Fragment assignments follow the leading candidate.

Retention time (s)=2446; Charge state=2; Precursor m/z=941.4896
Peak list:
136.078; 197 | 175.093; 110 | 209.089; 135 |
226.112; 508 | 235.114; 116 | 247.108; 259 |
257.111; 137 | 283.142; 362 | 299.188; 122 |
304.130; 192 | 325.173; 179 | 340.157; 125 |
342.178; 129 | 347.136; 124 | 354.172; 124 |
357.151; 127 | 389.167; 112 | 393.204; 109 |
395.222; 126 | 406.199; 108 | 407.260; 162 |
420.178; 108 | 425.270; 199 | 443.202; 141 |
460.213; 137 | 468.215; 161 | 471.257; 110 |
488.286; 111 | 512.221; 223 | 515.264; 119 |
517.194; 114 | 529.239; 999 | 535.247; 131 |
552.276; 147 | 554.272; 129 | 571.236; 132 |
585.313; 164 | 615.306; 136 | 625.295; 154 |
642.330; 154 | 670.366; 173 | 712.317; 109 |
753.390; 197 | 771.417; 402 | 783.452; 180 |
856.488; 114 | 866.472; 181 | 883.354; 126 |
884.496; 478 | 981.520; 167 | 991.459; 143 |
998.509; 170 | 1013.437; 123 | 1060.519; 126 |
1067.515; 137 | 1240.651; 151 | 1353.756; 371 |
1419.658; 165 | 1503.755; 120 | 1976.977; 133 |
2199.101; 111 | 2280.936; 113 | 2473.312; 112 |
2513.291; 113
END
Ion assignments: 247.11 is y_2 +PM | 304.13 is y_3 +G | 529.24 is y_5 +PQ | 642.33 is y_6 +L | 998.51 is y_10 | 425.27 is b_4 | 771.42 is b_7 +M(ox)QA | 884.50 is b_8 +L | 981.52 is b_9 +P | 1240.65 is b_12 +MGA | 1353.76 is b_13 +L | 512.22 is y_5-17 | 625.30 is y_6-17 | 407.26 is b_4-18 | 753.39 is b_7-18 | 866.47 is b_8-18 | 856.49 is a_8 | 283.14 is PQG internal | 347.14 is M(ox)QA internal | 670.37 is PLLM(ox)QA internal
Candidates:
#1 TPLLM(ox)QALPMGALPQGPM (prob. 90%)
Modified residues: oxidation on M5
Molecular formula: C83H140N20O23S3
Error: +4.5 ppm
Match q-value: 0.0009
Source protein: HLA class II histocompatibility antigen gamma chain (CD74, P04233)
Residues: 111-128
Measured neutral mass: 1880.965 Da

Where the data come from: Species sampled: Homo sapiens. HLA-DQ affinity purification with SPVL3 antibody from cell pellets, acid elution, offline C18 RP-HPLC fractionation at pH 2 (2-min fractions), with iRT peptides added; nanoLC C18 gradient, TripleTOF 5600, positive mode IDA with CID. The sample: run type: fraction series; strain: IHW09013; material: HLA-homozygous B lymphoblastoid cells; medium: RPMI with 15% fetal bovine serum and sodium pyruvate; extract: HLA-DQ-bound peptides (SPVL3 antibody affinity eluate); fraction: RP-HPLC fraction 26. Protease treatment was omitted before the peptides were measured. The data come from TripleTOF 5600.